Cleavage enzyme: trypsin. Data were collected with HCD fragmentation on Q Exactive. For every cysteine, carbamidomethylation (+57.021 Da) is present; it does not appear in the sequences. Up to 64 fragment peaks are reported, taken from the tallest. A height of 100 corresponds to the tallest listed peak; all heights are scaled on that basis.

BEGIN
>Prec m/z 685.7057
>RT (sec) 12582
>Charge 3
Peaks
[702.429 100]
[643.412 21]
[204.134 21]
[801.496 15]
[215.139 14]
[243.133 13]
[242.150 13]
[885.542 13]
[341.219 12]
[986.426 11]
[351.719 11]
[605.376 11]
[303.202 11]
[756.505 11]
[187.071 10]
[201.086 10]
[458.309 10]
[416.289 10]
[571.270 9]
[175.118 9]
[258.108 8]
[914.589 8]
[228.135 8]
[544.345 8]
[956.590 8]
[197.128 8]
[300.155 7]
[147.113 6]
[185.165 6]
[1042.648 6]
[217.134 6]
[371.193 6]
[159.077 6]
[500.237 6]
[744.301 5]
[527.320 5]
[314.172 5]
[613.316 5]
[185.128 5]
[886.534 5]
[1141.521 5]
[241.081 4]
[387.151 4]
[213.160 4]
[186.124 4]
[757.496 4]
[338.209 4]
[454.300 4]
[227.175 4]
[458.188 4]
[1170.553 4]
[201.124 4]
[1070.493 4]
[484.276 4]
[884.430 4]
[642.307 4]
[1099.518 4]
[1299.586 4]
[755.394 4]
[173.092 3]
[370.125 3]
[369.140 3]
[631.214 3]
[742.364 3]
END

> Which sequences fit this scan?
GELEAALAEEGALVPFGLLR [high]

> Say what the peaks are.
175.118 is y1, 458.309 is y4, 605.376 is y5, 702.429 is y6, 351.719 is y6++, 801.496 is y7, 914.589 is y8, 1042.648 is y10, 187.071 is b2, 300.155 is b3, 500.237 is b5, 571.270 is b6, 755.394 is b8, 884.430 is b9, 1070.493 is b11, 1141.521 is b12, 159.077 is a2, 173.092 is int(EA-CO), 185.128 is int(AL), 185.165 is int(LV-CO), 197.128 is int(VP), 201.086 is int(EA), 213.160 is int(LV), 215.139 is int(EL-CO), 227.175 is int(LL), 242.150 is int(GAL), 243.133 is int(EL), 258.108 is int(EGA), 314.172 is int(LEA), 341.219 is int(GALV), 371.193 is int(EGAL), 387.151 is int(AEEG)

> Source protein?
Transmembrane protein 199 (TMEM199, H0Z688), residues 201 to 220.

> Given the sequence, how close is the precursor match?
The calculated m/z comes out at 685.7089, for an error of -4.6 ppm.